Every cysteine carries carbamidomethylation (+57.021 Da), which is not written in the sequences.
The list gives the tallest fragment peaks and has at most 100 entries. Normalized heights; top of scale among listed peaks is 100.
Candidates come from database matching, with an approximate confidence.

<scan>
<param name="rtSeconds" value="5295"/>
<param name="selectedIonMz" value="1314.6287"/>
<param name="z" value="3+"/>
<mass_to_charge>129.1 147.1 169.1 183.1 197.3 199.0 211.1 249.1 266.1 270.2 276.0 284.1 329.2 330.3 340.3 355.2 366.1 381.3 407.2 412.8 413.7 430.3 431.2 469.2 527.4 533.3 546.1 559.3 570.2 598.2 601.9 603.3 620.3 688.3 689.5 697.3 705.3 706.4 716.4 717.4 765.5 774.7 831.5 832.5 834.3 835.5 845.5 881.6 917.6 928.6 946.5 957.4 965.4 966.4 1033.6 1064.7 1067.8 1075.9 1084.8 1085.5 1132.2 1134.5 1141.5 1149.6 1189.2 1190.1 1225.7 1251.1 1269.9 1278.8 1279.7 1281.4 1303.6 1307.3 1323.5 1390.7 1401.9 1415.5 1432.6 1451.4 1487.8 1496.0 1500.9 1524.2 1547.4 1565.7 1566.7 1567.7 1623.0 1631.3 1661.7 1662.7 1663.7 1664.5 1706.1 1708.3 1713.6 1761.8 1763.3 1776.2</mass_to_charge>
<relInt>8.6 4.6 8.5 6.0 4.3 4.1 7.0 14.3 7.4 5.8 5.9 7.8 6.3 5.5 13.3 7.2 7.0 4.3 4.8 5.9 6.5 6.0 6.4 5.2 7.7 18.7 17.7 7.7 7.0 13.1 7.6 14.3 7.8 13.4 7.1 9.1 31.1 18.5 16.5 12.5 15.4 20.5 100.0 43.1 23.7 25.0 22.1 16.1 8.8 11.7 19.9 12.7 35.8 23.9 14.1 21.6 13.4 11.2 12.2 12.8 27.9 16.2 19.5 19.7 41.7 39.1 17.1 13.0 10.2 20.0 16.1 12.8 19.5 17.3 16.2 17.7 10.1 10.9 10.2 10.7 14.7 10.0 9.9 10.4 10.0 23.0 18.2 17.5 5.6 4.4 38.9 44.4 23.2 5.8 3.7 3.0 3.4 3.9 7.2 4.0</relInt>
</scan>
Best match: KSITNSTLTSTGSSEAPVSFDGLPLEEEVMEGDGSLEK
Reliability: high
Alternatives: none
Calculated monoisotopic mass: 3940.8623 Da; Precursor mass error: +0.5 ppm; Share of listed intensity explained: 49%; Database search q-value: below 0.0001; Protein match: Protein Aster-B (Gramd1b, Q80TI0); Residues: 280-317; Observed mass: 3940.864 Da; Order not fixed by the main ion series: K1-I3, N5-L8, G12-S13, S14-A16, S19-G22, P24-L25, G32-D33, G34-L36
Ions assigned:
ion	m/z
y1-H2O	129.1
y1	147.1
b2-NH3	199.0
y2	276.0
b3	329.2
b4	430.3
b5-NH3	527.4
y5	533.3
a6	603.3
y7-NH3	688.3
y7-NH3 iso1	689.5
y7	705.3
y7 iso1	706.4
y15++	831.5
y8	834.3
b8	845.5
b18++	881.6
b9-H2O	928.6
b9	946.5
y9	965.4
y9 iso1	966.4
b10	1033.6
y10	1064.7
b22++	1084.8
b11	1134.5
b23++	1141.5
y22++	1189.2
b13	1278.8
b13 iso1	1279.7
y13	1451.4
b16	1565.7
b16 iso1	1566.7
y15	1661.7
b17	1662.7
b17 iso1	1663.7
b18	1761.8

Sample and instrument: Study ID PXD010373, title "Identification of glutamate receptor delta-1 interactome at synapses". The material is from Mus musculus. Recorded for this sample: strain: Swiss; material: brain synaptic membrane fraction; time: postnatal day 15; extract: immunoprecipitation, on-bead tryptic digest. Protease: trypsin. The fragmentation method was HCD, and the measurements were made on Orbitrap Fusion Lumos. Fragment masses are of low resolution, good to about 0.5 m/z.